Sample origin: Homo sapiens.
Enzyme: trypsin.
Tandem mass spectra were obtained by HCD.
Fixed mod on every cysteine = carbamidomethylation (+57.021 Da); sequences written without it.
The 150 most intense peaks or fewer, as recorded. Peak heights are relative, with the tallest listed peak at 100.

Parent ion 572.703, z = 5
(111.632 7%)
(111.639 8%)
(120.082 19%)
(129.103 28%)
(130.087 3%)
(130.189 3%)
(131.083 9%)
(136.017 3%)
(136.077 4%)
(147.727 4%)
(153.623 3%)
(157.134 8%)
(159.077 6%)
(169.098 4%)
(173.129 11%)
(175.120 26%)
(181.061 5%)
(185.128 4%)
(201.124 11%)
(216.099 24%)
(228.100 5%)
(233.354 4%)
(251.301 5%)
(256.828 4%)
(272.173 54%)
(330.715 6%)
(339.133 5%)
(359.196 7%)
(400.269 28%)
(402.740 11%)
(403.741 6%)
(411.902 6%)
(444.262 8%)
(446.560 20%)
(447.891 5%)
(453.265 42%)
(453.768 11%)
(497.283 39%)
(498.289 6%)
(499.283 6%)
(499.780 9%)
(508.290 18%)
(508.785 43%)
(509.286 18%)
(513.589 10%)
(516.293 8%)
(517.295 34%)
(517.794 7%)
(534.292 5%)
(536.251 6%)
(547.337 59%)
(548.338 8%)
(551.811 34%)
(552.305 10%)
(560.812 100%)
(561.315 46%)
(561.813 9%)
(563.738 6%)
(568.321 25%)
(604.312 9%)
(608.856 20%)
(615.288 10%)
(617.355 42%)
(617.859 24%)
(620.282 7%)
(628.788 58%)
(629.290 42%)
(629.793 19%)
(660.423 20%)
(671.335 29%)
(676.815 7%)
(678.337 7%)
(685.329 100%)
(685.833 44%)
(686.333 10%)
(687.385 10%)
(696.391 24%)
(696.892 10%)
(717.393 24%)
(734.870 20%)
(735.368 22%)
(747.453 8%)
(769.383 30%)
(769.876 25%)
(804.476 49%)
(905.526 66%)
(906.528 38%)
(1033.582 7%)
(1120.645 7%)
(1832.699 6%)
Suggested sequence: KMMKNDWHGGAIVSALSQTGSLFKPR
Conf.: near certain
Modifications: none | Elemental formula: C126H203N37O35S2 | Cleavages seen: 15 of 25 | From protein: Small ribosomal subunit protein mS29 (DAP3, P51398) | Position in protein: 295-320 | Residues the ladder does not order: K1-H8, G9-A11, S14-A15
Assignments:
m/z 120.082: immonium F
m/z 131.083: internal SA-28
m/z 157.134: internal AI-28
m/z 159.077: internal SA
m/z 173.129: internal LS-28
m/z 175.120: y1
m/z 185.128: internal AI
m/z 201.124: internal LS
m/z 216.099: internal SQ
m/z 272.173: y2
m/z 330.715: y5^2
m/z 359.196: internal SALS
m/z 400.269: y3
m/z 402.740: y7^2
m/z 411.902: y11^3
m/z 444.262: y8-18^2
m/z 453.265: y8^2
m/z 453.768: y8^2 isotope
m/z 508.290: y9-18^2
m/z 508.785: y9-17^2
m/z 509.286: y9-17^2 isotope
m/z 517.295: y9^2
m/z 517.794: y9^2 isotope
m/z 536.251: b8^2
m/z 547.337: y4
m/z 548.338: y4 isotope
m/z 551.811: y10-18^2
m/z 560.812: y10^2
m/z 561.315: y10^2 isotope
m/z 561.813: y10^2 2nd isotope
m/z 617.355: y11^2
m/z 617.859: y11^2 isotope
m/z 620.282: b11-17^2
m/z 628.788: b11^2
m/z 629.290: b11^2 isotope
m/z 629.793: b11^2 2nd isotope
m/z 660.423: y5
m/z 676.815: b12-17^2
m/z 685.329: b12^2
m/z 685.833: b12^2 isotope
m/z 686.333: b12^2 2nd isotope
m/z 687.385: y13-18^2
m/z 696.391: y13^2
m/z 696.892: y13^2 isotope
m/z 734.870: b13^2
m/z 735.368: b13^2 isotope
m/z 747.453: y6
m/z 769.383: b14-18^2
m/z 804.476: y7
m/z 905.526: y8
m/z 906.528: y8 isotope
m/z 1033.582: y9